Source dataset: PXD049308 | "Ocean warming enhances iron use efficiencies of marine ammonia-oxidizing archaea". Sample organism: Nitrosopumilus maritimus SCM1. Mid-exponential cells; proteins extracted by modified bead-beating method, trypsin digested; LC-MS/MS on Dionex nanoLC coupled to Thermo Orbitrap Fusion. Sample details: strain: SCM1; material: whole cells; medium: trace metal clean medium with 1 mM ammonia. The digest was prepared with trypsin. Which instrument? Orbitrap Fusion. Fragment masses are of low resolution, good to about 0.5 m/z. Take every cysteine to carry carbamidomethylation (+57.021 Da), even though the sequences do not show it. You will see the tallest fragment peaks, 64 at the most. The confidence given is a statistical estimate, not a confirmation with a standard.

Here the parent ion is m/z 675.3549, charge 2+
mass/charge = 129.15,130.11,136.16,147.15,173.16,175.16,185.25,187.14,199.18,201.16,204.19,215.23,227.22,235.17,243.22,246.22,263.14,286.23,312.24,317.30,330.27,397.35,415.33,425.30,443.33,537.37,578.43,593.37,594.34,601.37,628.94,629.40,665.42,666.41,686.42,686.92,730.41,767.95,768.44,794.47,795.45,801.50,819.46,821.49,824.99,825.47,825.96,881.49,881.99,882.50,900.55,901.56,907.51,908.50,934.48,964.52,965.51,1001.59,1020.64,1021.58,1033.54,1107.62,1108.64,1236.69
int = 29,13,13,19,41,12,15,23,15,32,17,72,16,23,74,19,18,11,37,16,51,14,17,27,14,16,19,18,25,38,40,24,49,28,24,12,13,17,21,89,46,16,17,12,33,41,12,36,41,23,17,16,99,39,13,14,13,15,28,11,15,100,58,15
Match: LESLLEACSSLK (0.99)
Molecular formula: C57H100N14O21S
Share of listed intensity explained: 50%
Backbone bonds with an ion: 8 of 11
Protein's organism: Nitrosopumilus maritimus
Identified fragments: 129.15 y1-18 | 147.15 y1 | 215.23 a2 | 243.22 b2 | 312.24 b3-18 | 330.27 b3 | 415.33 a4 | 425.30 b4-18 | 443.33 b4 | 594.34 y5 | 665.42 y6 | 794.47 y7 | 795.45 y7 iso1 | 907.51 y8 | 908.50 y8 iso1 | 1020.64 y9 | 1021.58 y9 iso1 | 1107.62 y10 | 1108.64 y10 iso1 | 1236.69 y11